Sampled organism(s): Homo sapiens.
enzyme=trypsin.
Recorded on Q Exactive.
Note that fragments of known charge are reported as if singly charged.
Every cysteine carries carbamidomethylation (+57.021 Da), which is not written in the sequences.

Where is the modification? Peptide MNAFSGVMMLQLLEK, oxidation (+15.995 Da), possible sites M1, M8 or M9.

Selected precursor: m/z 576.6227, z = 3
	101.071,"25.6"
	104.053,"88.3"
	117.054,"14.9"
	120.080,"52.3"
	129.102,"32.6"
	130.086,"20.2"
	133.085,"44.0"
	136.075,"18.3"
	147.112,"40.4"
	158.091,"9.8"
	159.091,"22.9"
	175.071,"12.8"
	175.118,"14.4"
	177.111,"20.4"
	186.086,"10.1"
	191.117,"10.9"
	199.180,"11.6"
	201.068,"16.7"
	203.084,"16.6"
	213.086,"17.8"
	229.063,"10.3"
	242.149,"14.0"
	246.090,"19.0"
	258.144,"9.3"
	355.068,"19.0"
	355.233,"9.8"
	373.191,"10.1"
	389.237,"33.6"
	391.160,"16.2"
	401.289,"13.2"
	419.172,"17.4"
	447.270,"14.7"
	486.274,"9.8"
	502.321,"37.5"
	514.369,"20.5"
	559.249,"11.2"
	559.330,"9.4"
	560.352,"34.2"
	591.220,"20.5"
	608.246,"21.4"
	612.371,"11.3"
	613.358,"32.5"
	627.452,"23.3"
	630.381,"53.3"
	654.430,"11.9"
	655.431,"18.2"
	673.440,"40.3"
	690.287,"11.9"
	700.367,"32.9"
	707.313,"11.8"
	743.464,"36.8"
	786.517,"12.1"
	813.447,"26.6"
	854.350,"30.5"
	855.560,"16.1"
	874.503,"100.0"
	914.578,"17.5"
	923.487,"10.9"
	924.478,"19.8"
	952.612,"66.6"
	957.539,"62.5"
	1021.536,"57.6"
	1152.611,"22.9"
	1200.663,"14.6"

MNAFSGVM[Oxidation]MLQLLEK, modified at M8. Placement on M8 fits b8 at 854.350 and y7 at 874.503; placement on M9 does not. Ion(s) b2 at 246.090, b6 at 608.246 and y8 at 1021.536: match for M8, no match for M1.

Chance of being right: 0.99
Peak identities: [(147.112, "y1"), (389.237, "y3"), (502.321, "y4"), (630.381, "y5"), (743.464, "y6"), (874.503, "y7"), (1021.536, "y8"), (246.090, "b2"), (608.246, "b6"), (707.313, "b7"), (854.350, "b8"), (129.102, "y1-H2O"), (130.086, "y1-NH3"), (258.144, "y2-H2O"), (612.371, "y5-H2O"), (613.358, "y5-NH3"), (957.539, "y8-CH4SO"), (1200.663, "y11-CH4SO"), (229.063, "b2-NH3"), (591.220, "b6-NH3"), (690.287, "b7-NH3"), (158.091, "NA-CO internal"), (186.086, "NA internal"), (242.149, "LQ internal"), (355.233, "LQL internal"), (373.191, "MLQ internal"), (391.160, "SGVM[Oxidation] internal"), (486.274, "MLQL internal"), (101.071, "immonium Q"), (104.053, "immonium M"), (120.080, "immonium F")]